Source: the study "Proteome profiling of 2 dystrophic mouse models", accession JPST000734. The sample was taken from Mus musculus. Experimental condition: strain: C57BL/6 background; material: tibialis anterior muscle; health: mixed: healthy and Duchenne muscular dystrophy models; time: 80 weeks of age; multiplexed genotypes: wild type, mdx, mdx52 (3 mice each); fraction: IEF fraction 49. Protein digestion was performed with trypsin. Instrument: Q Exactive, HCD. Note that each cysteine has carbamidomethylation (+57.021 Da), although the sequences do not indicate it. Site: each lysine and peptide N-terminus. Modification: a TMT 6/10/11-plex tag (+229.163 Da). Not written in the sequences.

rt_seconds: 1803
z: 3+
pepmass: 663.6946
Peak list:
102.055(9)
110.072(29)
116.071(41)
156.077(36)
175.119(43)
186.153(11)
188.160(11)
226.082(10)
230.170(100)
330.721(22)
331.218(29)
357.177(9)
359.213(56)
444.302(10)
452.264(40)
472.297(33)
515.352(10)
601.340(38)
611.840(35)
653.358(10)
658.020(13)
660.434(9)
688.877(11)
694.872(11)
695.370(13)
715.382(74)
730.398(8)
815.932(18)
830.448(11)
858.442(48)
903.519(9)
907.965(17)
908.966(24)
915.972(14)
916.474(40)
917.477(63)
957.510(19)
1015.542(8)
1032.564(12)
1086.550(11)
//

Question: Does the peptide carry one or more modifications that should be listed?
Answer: Yes, it carries methylation on E5.

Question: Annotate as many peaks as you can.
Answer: y1 +R (175.119), y3 +QK (660.434), y3 2+ (330.721), y5 +NE (903.519), y5 2+ (452.264), y6 +E (1032.564), y9 2+ +NE[+14.0157]V (694.872), y11 2+ +LE (815.932), b1 +E (359.213), b2 +L (472.297), b3 +E (601.340), b4 +N (715.382), b5 +E[+14.0157] (858.442), b6 +V (957.510), b7 +E (1086.550), y2-NH3 (515.352), y6-NH3 (1015.542), a1 (331.218), a2 (444.302), a5 (830.448), p-NH3 3+ (658.020), int. LEN (357.177), immonium E (102.055), intact tag (230.170), y9 2+ iso1 (695.370)

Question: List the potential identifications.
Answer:
1) ELENE[+14.0157]VENEQKR (good)

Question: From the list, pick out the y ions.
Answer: y1, y3, y5, y6, y9 and y11.

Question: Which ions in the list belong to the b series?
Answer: b1, b2, b3, b4, b5, b6 and b7.